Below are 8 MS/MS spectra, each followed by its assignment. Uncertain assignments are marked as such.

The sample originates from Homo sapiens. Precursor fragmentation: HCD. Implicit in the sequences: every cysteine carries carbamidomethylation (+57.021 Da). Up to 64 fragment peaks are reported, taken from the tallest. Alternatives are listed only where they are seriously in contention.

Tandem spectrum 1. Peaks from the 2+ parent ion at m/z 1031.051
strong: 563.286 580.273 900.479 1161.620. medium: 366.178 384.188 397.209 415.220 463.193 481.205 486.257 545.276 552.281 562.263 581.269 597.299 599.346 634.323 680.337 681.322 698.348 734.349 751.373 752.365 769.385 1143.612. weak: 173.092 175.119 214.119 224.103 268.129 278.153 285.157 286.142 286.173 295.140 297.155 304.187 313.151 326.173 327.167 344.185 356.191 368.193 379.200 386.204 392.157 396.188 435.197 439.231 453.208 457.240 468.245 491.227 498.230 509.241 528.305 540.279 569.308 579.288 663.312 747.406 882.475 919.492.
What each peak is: 1161.620 (y11+), 563.286 (y5+), 900.479 (b8+), 634.323 (y6+), 415.220 (int(EITA)), 1143.612 (y11-H2O+), 545.276 (y5-H2O+), 747.406 (y7+), 173.092 (int(TA)), 379.200 (y3+), 268.129 (int(PST-H2O)), 368.193 (int(QKE-H2O)), 386.204 (int(QKE)), 286.142 (int(PST)), 919.492 (y9+), 278.153 (y2+)
Match: GIADRMQKEITALAPSTMK
Posterior probability: 90%
Next best: none

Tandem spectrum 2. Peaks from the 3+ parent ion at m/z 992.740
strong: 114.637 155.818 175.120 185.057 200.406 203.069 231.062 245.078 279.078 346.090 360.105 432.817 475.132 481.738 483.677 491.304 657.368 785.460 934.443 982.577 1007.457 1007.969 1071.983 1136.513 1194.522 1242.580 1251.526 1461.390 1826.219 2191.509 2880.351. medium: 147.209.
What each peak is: 346.090 (b3+), 1071.983 (y18++), 1251.526 (y21++), 231.062 (b2+), 475.132 (b4+), 491.304 (y9++), 1136.513 (y19++), 1007.457 (y17++), 785.460 (y7+), 360.105 (int(DDE)), 203.069 (a2+), 657.368 (y6+), 175.120 (y1+), 245.078 (int(DE)), 934.443 (y16-NH3++)
Match: DDDEDDEEEEEEEEEEPVKEAPGKR
Posterior probability: 90%
Next best: none

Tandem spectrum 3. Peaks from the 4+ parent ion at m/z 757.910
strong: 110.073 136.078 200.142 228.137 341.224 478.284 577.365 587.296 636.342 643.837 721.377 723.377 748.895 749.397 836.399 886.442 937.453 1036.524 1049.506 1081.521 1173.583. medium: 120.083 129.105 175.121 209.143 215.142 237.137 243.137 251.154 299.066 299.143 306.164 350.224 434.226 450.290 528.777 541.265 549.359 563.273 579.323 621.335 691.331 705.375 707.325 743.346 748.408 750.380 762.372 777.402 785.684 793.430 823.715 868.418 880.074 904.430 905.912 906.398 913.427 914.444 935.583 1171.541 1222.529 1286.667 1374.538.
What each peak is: 937.453 (y9+), 1036.524 (y10+), 587.296 (y11++), 1173.583 (y11+), 478.284 (int(NLLH)), 749.397 (y14-NH3++ isotope), 721.377 (y7+), 748.895 (y14-NH3++), 643.837 (y12++), 110.073 (immonium H), 341.224 (int(NLL)), 836.399 (y8+), 175.121 (y1+), 1286.667 (y12+), 350.224 (int(LHV)), 621.335 (b10-NH3++)
Match: (+43.01)-ELTVKIKCDKEKNLLHVTDTGVGMTR
Posterior probability: 90%
Next best: none

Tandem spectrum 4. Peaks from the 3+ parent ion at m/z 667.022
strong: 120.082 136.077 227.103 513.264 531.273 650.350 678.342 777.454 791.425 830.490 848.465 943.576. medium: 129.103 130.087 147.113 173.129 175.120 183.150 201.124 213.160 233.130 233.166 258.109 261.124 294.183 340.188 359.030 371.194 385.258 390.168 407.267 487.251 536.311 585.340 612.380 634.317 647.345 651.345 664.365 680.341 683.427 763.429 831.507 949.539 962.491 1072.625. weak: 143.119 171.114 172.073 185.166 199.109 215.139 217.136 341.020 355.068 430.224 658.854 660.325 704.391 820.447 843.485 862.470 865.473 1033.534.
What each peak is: 120.082 (immonium F), 848.465 (b8+), 777.454 (y6+), 664.365 (y5+), 129.103 (y1-H2O+), 147.113 (y1+), 949.539 (y8+), 294.183 (y2+), 130.087 (y1-NH3+), 371.194 (int(IQE)), 536.311 (y4+), 647.345 (y5-NH3+), 407.267 (y3+)
Match: KMAVTFIGN(+0.98)STAIQELFK
Posterior probability: 75%
Next best: KMAVTFIGNSTAIQELFK picked at isotope +1, 10%
The 1 Da shift has two readings: isotope or deamidation.

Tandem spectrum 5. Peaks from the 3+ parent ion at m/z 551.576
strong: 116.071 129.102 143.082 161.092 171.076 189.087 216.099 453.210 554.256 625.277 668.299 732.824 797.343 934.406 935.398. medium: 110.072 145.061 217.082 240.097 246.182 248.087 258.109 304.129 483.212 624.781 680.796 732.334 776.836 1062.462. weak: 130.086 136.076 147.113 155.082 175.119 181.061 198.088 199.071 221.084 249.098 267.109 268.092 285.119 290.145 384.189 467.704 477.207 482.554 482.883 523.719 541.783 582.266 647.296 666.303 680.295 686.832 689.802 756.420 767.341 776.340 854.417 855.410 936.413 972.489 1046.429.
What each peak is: 161.092 (a2+), 189.087 (b2+), 732.824 (y12++), 797.343 (y6+), 668.299 (y5+), 934.406 (y7+), 216.099 (int(NT)), 453.210 (y3+), 554.256 (y4+), 625.277 (y10++ isotope), 171.076 (b2-H2O+), 624.781 (y10++), 110.072 (immonium H), 258.109 (b3-H2O+), 1062.462 (y8+), 680.796 (y11-NH3++), 776.836 (y13++ isotope), 217.082 (int(SQ(+0.98))), 290.145 (y2+), 199.071 (int(SQ(+0.98)-H2O)), 267.109 (int(HE)), 249.098 (int(HE-H2O)), 776.340 (y13++), 467.704 (y7++), 767.341 (y13-H2O++), 680.295 (y11-H2O++), 136.076 (immonium Y), 198.088 (int(NT-H2O))
Match: TSSQ(+0.98)SVQHENTYRD
Posterior probability: 95%
Next best: TSSQSVQ(+0.98)HENTYRD, 5%
Positional isomers that this scan does not fully resolve.

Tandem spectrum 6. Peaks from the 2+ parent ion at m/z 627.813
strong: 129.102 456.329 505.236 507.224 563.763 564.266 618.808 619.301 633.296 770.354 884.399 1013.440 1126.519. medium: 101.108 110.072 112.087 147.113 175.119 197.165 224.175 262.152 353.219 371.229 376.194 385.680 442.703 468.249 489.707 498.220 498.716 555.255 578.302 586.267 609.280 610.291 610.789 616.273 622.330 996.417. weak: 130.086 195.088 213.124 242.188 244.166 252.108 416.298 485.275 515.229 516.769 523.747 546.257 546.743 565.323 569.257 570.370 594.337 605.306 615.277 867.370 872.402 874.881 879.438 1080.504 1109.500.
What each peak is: 619.301 (precursor-NH3++), 1013.440 (y8+), 633.296 (y5+), 770.354 (y6+), 564.266 (y9++ isotope), 884.399 (y7+), 563.763 (y9++), 618.808 (precursor-H2O++), 507.224 (y8++), 1126.519 (y9+), 505.236 (y4+), 175.119 (y1+), 498.220 (y8-H2O++), 376.194 (y3+), 498.716 (y8-NH3++), 110.072 (immonium H), 385.680 (y6++), 353.219 (b3-H2O+), 622.330 (b5+), 371.229 (b3+), 996.417 (y8-NH3+), 555.255 (y9-NH3++), 262.152 (y2+), 112.087 (immonium R-NH3), 468.249 (b4-NH3+), 616.273 (y5-NH3+), 101.108 (a1+), 442.703 (y7++), 224.175 (b2-H2O+), 605.306 (b5-NH3+), 485.275 (b4+), 879.438 (b7+), 242.188 (b2+), 615.277 (y5-H2O+), 867.370 (y7-NH3+), 252.108 (int(NH)), 1109.500 (y9-NH3+), 594.337 (a5+), 1080.504 (b9+)
Match: KLENHQENSR
Posterior probability: 99%
Next best: none

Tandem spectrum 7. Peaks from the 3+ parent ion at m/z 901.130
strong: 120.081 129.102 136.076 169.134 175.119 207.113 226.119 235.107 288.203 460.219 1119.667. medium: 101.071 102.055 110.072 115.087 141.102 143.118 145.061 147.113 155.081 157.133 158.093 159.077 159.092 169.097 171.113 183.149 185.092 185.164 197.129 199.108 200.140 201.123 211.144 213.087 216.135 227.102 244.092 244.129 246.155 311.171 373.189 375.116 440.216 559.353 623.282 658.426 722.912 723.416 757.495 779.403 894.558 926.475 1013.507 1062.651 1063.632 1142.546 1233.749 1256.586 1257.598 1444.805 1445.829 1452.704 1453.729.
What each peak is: 288.203 (y2+), 136.076 (immonium Y), 120.081 (immonium F), 175.119 (y1+), 1013.507 (y9+), 779.403 (y7+), 1257.598 (y11+ isotope), 311.171 (int(PVN)), 926.475 (y8+), 1452.704 (y13+), 1256.586 (y11+), 102.055 (immonium E), 440.216 (int(PVNE)), 1142.546 (y10+), 158.093 (y1-NH3+)
Match: (+42.01)-GTPMFVVKAYLPVNESFGFTADLR
Posterior probability: 90%
Next best: none

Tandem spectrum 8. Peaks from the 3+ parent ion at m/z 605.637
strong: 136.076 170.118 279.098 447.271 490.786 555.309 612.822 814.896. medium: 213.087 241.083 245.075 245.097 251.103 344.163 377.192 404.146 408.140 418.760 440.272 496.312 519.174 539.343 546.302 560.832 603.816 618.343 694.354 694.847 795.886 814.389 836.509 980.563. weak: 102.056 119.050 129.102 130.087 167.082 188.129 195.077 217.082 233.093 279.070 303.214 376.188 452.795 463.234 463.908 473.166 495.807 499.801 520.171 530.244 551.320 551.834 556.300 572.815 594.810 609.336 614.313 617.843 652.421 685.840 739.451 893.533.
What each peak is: 136.076 (immonium Y), 490.786 (y9++), 612.822 (y11++), 555.309 (y10++), 447.271 (y8++), 814.896 (y14-NH3++ isotope), 279.098 (int(YD)), 546.302 (y10-H2O++), 814.389 (y14-NH3++), 539.343 (y4+), 694.354 (y12++), 418.760 (y7++), 251.103 (int(YD-CO)), 440.272 (y3+), 603.816 (y11-H2O++), 836.509 (y7+), 980.563 (y9+), 408.140 (int(EYD)), 739.451 (y6+), 685.840 (y12-NH3++), 129.102 (y1-H2O+), 303.214 (y2+), 217.082 (int(ES)), 893.533 (y8+), 463.234 (y12+++), 102.056 (immonium E), 130.087 (y1-NH3+), 652.421 (y5+)
Match: (+42.01)-KQEYDESGPSIVHRK
Posterior probability: 90%
Next best: none